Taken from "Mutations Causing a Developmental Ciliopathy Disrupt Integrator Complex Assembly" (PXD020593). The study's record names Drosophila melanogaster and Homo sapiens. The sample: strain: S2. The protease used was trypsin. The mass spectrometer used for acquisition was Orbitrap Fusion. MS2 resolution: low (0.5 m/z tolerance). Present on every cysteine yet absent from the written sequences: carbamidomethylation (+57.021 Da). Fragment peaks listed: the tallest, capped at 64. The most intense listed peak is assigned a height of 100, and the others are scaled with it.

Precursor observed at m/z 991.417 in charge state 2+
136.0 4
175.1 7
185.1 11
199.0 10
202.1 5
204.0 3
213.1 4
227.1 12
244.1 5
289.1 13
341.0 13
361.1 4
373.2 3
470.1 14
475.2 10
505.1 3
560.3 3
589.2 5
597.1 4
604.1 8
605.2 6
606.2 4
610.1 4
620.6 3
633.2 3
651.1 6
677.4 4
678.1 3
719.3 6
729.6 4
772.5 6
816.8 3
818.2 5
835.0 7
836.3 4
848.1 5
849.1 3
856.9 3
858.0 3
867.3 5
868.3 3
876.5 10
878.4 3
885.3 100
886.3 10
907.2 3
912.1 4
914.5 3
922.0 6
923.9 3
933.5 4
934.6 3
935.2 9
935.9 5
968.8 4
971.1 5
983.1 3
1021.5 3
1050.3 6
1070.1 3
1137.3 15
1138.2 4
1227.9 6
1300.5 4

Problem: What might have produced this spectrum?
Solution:
1) IVPENEYSDSEDEGEGGR (almost certain)

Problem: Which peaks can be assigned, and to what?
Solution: 136.0 -> imm. Y, 175.1 -> y1, 185.1 -> a2, 213.1 -> b2, 289.1 -> y3, 475.2 -> y5, 604.1 -> y6, 719.3 -> y7, 848.1 -> y8, 849.1 -> y8 isotope, 876.5 -> y16-H2O++, 885.3 -> y16++, 935.2 -> y9, 1050.3 -> y10, 1137.3 -> y11, 1138.2 -> y11 isotope, 1300.5 -> y12

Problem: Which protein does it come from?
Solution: Histone deacetylase HDAC1 (HDAC1, Q94517, Drosophila melanogaster), residues 412 to 429; the same sequence is also encoded elsewhere (other genes: 1).